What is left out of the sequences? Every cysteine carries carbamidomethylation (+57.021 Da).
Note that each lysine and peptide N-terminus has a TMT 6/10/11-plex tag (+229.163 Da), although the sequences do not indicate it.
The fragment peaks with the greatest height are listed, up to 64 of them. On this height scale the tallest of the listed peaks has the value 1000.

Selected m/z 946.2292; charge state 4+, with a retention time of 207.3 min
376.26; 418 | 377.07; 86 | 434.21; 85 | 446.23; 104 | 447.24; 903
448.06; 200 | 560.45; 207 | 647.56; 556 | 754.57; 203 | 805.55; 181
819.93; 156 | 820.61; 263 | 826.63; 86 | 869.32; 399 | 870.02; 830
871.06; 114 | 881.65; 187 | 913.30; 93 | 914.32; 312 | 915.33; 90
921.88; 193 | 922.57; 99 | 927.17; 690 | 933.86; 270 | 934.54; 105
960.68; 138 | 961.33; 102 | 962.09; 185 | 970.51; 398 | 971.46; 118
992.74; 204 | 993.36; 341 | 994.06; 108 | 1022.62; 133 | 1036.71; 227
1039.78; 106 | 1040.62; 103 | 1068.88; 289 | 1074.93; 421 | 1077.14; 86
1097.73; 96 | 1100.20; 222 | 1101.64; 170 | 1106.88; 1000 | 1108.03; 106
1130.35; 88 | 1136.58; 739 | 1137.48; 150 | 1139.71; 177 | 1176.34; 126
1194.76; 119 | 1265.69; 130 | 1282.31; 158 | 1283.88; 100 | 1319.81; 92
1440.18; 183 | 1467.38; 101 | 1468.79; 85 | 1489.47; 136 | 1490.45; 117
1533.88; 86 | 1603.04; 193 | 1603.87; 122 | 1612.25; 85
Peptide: HLSNVSSTGS(+79.97)IDMVDSPQLATLADEVSASLAK
Assignment confidence: very low
Also possible: HLSNVSS(+79.97)TGSIDMVDSPQLATLADEVSASLAK (very low); HLSNVSST(+79.97)GSIDMVDSPQLATLADEVSASLAK (very low); HLSNVS(+79.97)STGSIDMVDSPQLATLADEVSASLAK (very low)
The peaks do not settle the modification site.
Precursor neutral mass: 3780.888 Da
Assignments (best match): y1 = 376.26; y1 13C = 377.07; b6^2+ = 434.21; y2 = 447.24; y2 13C = 448.06; y3 = 560.45; y4 = 647.56; b12^2+ = 754.57; y6 = 805.55; b13^2+ = 819.93; b14-H3PO4^2+ = 820.61; b14^2+ = 869.32; b15^2+ = 927.17; b16^2+ = 970.51; b19^2+ = 1139.71; b22^2+ = 1282.31; b26^2+ = 1489.47; y30-H3PO4^2+ or b29-H2O^2+ = 1603.04; b29^2+ = 1612.25

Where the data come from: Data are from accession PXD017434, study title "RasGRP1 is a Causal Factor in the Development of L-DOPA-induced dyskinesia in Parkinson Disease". The sample under study is from Mus musculus. Conditions of this sample: material: striatum; treatment: L-DOPA; extract: phosphopeptide enrichment (Fe-NTA). Cleavage enzyme: trypsin. Mass spectrometer Orbitrap Fusion, fragmentation CID. Fragment tolerance: 0.5 m/z.